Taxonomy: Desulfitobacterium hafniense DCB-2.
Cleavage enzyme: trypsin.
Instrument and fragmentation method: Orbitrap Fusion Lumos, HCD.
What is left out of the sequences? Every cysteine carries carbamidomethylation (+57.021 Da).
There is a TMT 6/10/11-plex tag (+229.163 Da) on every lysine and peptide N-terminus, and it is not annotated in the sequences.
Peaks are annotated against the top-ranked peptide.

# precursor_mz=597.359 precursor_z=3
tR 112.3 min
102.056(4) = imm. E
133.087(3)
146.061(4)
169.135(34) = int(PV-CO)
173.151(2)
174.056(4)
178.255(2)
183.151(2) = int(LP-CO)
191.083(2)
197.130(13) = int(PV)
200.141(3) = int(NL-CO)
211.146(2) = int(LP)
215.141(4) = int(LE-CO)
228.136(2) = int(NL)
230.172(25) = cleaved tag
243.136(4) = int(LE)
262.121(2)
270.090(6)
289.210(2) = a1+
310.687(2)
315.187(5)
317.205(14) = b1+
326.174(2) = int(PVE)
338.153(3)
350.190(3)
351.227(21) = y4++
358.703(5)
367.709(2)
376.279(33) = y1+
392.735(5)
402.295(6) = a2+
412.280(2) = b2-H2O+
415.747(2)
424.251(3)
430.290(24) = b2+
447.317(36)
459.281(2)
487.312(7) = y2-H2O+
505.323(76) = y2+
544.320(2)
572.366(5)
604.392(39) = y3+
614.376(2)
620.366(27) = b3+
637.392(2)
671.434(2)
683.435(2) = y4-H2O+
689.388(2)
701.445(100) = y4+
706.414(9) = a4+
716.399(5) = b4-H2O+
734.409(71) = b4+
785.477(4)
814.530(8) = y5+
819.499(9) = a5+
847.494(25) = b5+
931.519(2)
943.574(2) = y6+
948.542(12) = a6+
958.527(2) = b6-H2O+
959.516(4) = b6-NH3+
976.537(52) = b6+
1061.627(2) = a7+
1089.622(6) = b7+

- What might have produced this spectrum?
  SLW[+3.9949]NLELPVEK
ID confidence: high